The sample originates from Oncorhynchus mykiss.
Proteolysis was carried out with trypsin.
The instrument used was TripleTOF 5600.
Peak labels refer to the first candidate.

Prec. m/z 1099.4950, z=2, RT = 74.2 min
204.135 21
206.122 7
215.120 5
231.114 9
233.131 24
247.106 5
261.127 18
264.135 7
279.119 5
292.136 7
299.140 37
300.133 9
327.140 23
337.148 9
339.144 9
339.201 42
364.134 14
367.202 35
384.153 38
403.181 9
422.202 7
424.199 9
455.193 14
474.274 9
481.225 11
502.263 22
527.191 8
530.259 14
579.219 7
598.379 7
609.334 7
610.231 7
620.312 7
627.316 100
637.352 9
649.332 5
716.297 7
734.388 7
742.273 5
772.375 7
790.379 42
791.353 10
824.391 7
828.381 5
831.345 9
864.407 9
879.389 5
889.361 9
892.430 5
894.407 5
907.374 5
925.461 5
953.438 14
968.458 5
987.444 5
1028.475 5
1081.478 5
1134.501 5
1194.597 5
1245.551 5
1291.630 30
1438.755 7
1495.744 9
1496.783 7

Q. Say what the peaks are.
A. 204.135 -> y2+ | 367.202 -> y3+ | 530.259 -> y4+ | 627.316 -> y5+ | 790.379 -> y6+ | 953.438 -> y7+ | 1081.478 -> y8+ | 1194.597 -> y9+ | 1291.630 -> y10+ | 1495.744 -> y12+ | 327.140 -> b2+ | 384.153 -> b3+ | 1245.551 -> b11+ | 742.273 -> b7-H2O+ | 299.140 -> a2+ | 339.201 -> int PLQ | 455.193 -> int QYY

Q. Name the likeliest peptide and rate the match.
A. {"YYGMGMGFPLQYYPYYGK": "confident, 99%"}

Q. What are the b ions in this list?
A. b2, b3 and b11.

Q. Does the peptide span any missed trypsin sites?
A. The peptide contains none.